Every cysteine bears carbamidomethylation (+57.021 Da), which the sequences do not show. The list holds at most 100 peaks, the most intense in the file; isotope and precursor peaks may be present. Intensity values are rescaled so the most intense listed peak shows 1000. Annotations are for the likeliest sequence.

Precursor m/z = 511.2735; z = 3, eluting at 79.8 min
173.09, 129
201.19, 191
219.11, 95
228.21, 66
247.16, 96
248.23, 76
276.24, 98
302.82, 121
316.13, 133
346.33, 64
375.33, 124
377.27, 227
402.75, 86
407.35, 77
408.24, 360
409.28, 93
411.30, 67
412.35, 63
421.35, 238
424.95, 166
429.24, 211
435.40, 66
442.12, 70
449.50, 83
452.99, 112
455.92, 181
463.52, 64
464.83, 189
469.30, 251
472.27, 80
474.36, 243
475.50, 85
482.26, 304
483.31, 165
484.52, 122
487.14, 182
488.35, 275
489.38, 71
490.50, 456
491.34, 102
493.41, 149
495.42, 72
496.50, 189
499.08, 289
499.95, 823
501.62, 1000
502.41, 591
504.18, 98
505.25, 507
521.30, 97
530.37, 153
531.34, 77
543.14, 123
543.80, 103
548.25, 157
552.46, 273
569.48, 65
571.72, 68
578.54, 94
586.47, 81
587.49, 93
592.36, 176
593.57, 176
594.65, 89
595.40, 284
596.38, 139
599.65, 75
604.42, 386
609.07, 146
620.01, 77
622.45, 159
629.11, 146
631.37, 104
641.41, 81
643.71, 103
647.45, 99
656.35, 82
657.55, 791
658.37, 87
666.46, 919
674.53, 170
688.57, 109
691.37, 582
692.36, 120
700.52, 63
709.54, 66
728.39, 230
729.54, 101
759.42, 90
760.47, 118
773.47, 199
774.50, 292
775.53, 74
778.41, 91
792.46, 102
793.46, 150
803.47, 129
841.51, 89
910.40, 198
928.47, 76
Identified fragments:
y2: 276.24
y3: 377.27
y4: 505.25
y5: 604.42
y6: 691.37
y6++: 346.33
y7++: 402.75
y11++: 552.46
y12++: 609.07
y13++: 666.46
b2: 201.19
b3: 316.13
b4: 429.24
b8: 728.39
b9: 841.51
b9++: 421.35
b10: 928.47
b10++: 464.83
b12++: 578.54
b13++: 629.11
y13-H2O++: 657.55
b4-H2O: 411.30
b5-H2O: 482.26
b12-H2O++: 569.48
b13-H2O++: 620.01
a5: 472.27
y9++ or y4-NH3: 488.35
y6 iso1: 692.36
b8 iso1: 729.54
Best match: SIDLAGGNLSVQTTR - 99%
PTMs: none; Calculated monoisotopic mass: 1530.8002 Da; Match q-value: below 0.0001; Measured neutral mass: 1530.799 Da

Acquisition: The sample originates from Magallana gigas. Sample conditions: material: gill mitochondria; extract: phosphoprotein-enriched mitochondrial proteins. Digestion was done with trypsin. Fragmentation: CID. Fragment masses are of low resolution, good to about 0.5 m/z.